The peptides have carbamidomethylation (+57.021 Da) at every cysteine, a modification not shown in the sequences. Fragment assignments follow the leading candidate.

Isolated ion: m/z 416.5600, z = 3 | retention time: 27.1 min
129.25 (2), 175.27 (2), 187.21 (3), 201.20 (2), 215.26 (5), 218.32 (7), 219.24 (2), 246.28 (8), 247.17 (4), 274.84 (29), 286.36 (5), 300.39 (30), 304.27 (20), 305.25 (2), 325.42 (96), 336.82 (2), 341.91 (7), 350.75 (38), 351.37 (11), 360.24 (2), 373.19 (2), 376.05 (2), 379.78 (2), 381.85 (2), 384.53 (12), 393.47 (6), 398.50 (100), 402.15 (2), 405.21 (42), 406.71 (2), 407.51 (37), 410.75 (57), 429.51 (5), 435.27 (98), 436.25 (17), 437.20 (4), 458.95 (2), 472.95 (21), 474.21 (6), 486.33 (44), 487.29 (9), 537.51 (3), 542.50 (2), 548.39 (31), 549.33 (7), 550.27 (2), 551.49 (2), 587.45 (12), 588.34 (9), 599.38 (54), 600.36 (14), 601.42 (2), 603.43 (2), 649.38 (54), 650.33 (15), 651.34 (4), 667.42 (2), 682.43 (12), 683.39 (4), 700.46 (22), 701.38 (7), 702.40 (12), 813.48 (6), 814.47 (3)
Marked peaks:
ion	m/z
y1	175.27
y2	304.27
y3	435.27
y3(2+)	218.32
y4	548.39
y4(2+)	274.84
y5	649.38
y5(2+)	325.42
b3	373.19
b3(2+)	187.21
b4	486.33
b5	599.38
b5(2+)	300.39
b6	700.46
b6(2+)	350.75
b7	813.48
b7(2+)	407.51
b8(2+)	472.95
b9(2+)	537.51
b6-H2O	682.43
b7-H2O(2+)	398.50
parent-H2O(3+)	410.75
y3 isotope	436.25
b4 isotope	487.29
y4 isotope	549.33
b5 isotope	600.36
y5 isotope	650.33
b6 isotope	701.38
b7 isotope	814.47
Sequence: KEDIITLMER
Assignment confidence: confident, 99%
Modifications: none
Calculated mass: 1246.6591 Da
Share of listed intensity explained: 82%
Bond coverage: 7 of 9
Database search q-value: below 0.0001
Source protein: GntR family transcriptional regulator (B2M23_01445, A0AAC9QR96)
Organism: Eubacterium limosum
Observed mass: 1246.658 Da
Stretches of unproven order: K1-D3

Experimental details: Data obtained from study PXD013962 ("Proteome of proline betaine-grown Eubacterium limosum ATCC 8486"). Species: Eubacterium limosum. Anaerobic cultures harvested at OD600 0.45; cryogrinding, RIPA and urea/thiourea lysis, TCA precipitation, trypsin digestion; 2D LC (high-pH C18, 8 fractions, then low-pH C18) on Orbitrap Fusion with CID/ETD ion-trap MS2. Sample conditions: strain: ATCC 8486; material: cells; medium: defined medium with 50 mM proline betaine; treatment: growth substrate proline betaine. Proteolysis: trypsin. Which instrument? Orbitrap Fusion. Low-resolution MS/MS; allow 0.5 m/z on fragment masses.